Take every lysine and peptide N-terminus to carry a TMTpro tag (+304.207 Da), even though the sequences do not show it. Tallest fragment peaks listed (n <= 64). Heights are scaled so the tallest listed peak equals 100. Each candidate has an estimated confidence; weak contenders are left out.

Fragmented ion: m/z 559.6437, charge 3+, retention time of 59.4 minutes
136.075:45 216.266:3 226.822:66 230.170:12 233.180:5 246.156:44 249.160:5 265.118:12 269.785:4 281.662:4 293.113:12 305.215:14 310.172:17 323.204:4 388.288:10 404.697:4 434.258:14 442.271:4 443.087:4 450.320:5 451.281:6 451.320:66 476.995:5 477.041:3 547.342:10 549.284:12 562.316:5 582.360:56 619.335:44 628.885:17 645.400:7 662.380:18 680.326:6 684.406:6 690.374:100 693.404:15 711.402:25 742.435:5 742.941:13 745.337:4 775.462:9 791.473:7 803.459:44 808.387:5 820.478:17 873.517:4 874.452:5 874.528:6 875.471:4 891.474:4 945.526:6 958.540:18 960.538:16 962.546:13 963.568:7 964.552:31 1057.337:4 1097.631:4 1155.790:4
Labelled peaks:
451.320	y1
582.360	y2
711.402	y3
434.258	b1
562.316	b2
619.335	b3
690.374	b4
803.459	b5
662.380	a4
775.462	a5
265.118	internal-YE-CO
293.113	internal-YE
136.075	Y immonium
305.215	tag ion
ID: EQGAIYEMK (99%)
Modified residues: only the fixed ones
Formula: C62[13C]14H123N13[15N]4O22S
Theoretical neutral mass: 1675.9100 Da
Precursor error: -0.5 ppm
Backbone bonds with an ion: 8 of 8
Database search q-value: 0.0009
From protein: Uncharacterized protein (Bd0075, Q6MRK3)
Protein positions: 938-946
Protein's organism: Bdellovibrio bacteriovorus

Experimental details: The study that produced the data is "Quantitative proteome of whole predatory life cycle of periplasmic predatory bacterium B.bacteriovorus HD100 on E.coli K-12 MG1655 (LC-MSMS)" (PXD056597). Sample from Bdellovibrio bacteriovorus HD100. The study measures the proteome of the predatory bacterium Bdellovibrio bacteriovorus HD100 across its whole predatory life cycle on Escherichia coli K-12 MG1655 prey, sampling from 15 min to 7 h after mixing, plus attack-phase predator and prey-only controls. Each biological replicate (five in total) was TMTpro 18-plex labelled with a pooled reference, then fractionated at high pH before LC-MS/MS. Experimental condition: strain: HD100 and K-12 MG1655; material: cell pellet; genotype: wild type; medium: Ca/HEPES buffer. The protease used was trypsin. Spectra from Orbitrap Fusion Lumos.